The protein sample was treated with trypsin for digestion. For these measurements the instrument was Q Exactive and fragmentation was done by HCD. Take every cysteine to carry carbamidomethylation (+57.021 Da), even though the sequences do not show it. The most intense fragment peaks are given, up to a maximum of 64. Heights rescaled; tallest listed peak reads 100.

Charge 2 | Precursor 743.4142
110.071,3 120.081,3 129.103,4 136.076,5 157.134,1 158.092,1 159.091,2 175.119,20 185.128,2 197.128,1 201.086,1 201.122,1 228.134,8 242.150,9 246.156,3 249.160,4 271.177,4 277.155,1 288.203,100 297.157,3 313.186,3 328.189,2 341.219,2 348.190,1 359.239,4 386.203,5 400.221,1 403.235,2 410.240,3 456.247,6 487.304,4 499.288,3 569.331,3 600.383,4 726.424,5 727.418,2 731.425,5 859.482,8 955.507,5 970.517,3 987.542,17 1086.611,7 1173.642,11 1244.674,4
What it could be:
1) GALASVQQMIQLAR (99%)
Modifications: none
Intensity explained: 39%
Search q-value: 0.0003
Identified fragments: y1 = 175.12 | y2 = 246.16 | y3 = 359.24 | y4 = 487.30 | y5 = 600.38 | y6 = 731.43 | y7 = 859.48 | y8 = 987.54 | y9 = 1086.61 | y10 = 1173.64 | y11 = 1244.67 | b3 = 242.15 | b4 = 313.19 | b5 = 400.22 | b6 = 499.29 | y1-NH3 = 158.09 | y8-NH3 = 970.52 | int. ASVQ = 386.20